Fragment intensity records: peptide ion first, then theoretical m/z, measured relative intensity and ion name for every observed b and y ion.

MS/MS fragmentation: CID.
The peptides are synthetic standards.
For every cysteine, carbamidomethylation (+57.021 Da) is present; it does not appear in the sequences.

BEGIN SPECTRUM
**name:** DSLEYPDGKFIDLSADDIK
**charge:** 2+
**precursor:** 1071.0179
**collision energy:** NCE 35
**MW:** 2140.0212
mass/charge intensity assignment
316.150 1 b3+
375.224 3 y3+
445.193 6 b4+
490.251 3 y4+
495.261 1 y9++
503.230 1 b9++
561.288 7 y5+
568.795 1 y10++
576.764 1 b10++
608.256 10 b5+
633.306 1 b11++
648.320 10 y6+
661.354 2 y12++
690.820 2 b12++
705.309 1 b6+
718.867 3 y13++
747.362 1 b13++
761.404 40 y7+
767.393 16 y14++
790.878 2 b14++
820.336 2 b7+
826.396 1 b15++
848.925 47 y15++
876.431 19 y8+
877.357 4 b8+
883.910 2 b16++
913.446 7 y16++
941.423 4 b17++
969.988 6 y17++
989.515 13 y9+
997.965 5 b18++
1005.452 4 b9+
1013.504 43 y18++
1136.583 29 y10+
1152.521 7 b10+
1264.678 4 y11+
1265.605 13 b11+
1321.700 37 y12+
1380.632 36 b12+
1436.727 7 y13+
1493.716 9 b13+
1533.780 100 y14+
1580.748 3 b14+
1651.785 3 b15+
1696.843 10 y15+
1766.812 13 b16+
1825.885 2 y16+
1881.839 37 b17+
1938.969 1 y17+
1994.923 5 b18+
END SPECTRUM

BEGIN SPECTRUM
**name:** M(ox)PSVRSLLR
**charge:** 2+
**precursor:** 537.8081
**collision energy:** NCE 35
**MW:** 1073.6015
mass/charge intensity assignment
175.119 47 y1+
245.095 10 b2+
288.203 8 y2+
294.152 11 b5++
322.714 4 y5++
332.127 3 b3+
337.668 1 b6++
372.248 8 y6++
394.210 6 b7++
401.287 10 y3+
415.764 32 y7++
431.196 3 b4+
450.752 13 b8++
464.290 17 y8++
488.319 47 y4+
587.297 8 b5+
644.420 4 y5+
674.329 4 b6+
743.489 2 y6+
787.413 10 b7+
830.521 5 y7+
900.497 100 b8+
927.573 7 y8+
END SPECTRUM

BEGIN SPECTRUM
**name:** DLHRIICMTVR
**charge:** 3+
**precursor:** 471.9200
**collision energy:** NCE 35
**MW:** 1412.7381
mass/charge intensity assignment
175.119 4 y1+
183.592 2 b3++
229.118 4 b2+
253.641 1 y4++
261.643 20 b4++
274.187 5 y2+
318.185 16 b5++
333.657 6 y5++
366.177 11 b3+
374.727 10 b6++
375.235 24 y3+
390.199 29 y6++
454.742 27 b7++
506.276 25 y4+
520.262 4 b8++
522.278 7 b4+
524.791 48 y8++
593.321 100 y9++
620.320 1 b10++
635.362 14 b5+
649.863 3 y10++
666.306 43 y5+
748.446 5 b6+
779.390 8 y6+
892.474 2 y7+
908.477 1 b7+
1039.518 1 b8+
1140.565 1 b9+
END SPECTRUM

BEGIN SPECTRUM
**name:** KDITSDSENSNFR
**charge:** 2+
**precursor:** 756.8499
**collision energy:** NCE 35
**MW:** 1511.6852
mass/charge intensity assignment
244.129 6 b2+
322.187 6 y2+
357.213 13 b3+
374.180 1 b7++
427.194 1 y7++
436.230 4 y3+
458.261 6 b4+
523.262 14 y4+
528.223 2 y9++
539.238 2 b10++
545.293 5 b5+
578.747 4 y10++
596.260 1 b11++
635.289 2 y11++
637.305 27 y5+
660.320 46 b6+
669.794 2 b12++
692.802 3 y12++
766.348 11 y6+
853.380 100 y7+
876.395 12 b8+
968.407 40 y8+
990.437 5 b9+
1055.439 56 y9+
1077.469 3 b10+
1156.487 59 y10+
1191.512 3 b11+
1269.571 33 y11+
1338.581 4 b12+
1384.598 37 y12+
END SPECTRUM

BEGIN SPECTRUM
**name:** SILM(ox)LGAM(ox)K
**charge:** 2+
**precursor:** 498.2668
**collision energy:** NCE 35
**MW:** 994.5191
mass/charge intensity assignment
147.113 1 y1+
201.123 27 b2+
211.607 1 y4++
268.149 1 y5++
294.148 5 y2+
314.207 10 b3+
341.667 1 y6++
365.185 9 y3+
422.207 50 y4+
461.243 18 b4+
535.291 36 y5+
574.327 22 b5+
631.348 5 b6+
682.326 44 y6+
702.385 4 b7+
795.410 100 y7+
849.421 10 b8+
908.494 1 y8+
END SPECTRUM

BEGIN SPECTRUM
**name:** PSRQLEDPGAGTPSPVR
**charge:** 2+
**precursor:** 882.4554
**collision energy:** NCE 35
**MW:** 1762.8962
mass/charge intensity assignment
274.187 1 y2+
341.193 1 b3+
371.240 1 y3+
392.719 1 y8++
421.230 1 y9++
458.272 1 y4+
462.233 1 b8++
469.252 1 b4+
526.262 1 b10++
527.270 1 y11++
555.325 1 y5+
582.336 1 b5+
605.297 1 b12++
648.333 1 y13++
653.823 1 b13++
656.373 1 y6+
697.339 1 b14++
711.378 6 b6+
712.362 2 y14++
713.394 1 y7+
784.431 1 y8+
790.413 1 y15++
795.400 1 b16++
826.405 97 b7+
833.929 1 y16++
841.453 1 y9+
923.458 1 b8+
938.505 100 y10+
980.480 1 b9+
1051.517 1 b10+
1053.532 3 y11+
1108.538 1 b11+
1182.575 1 y12+
1209.586 1 b12+
1295.659 1 y13+
1306.639 1 b13+
1393.671 1 b14+
1423.718 1 y14+
1490.723 1 b15+
1589.792 1 b16+
END SPECTRUM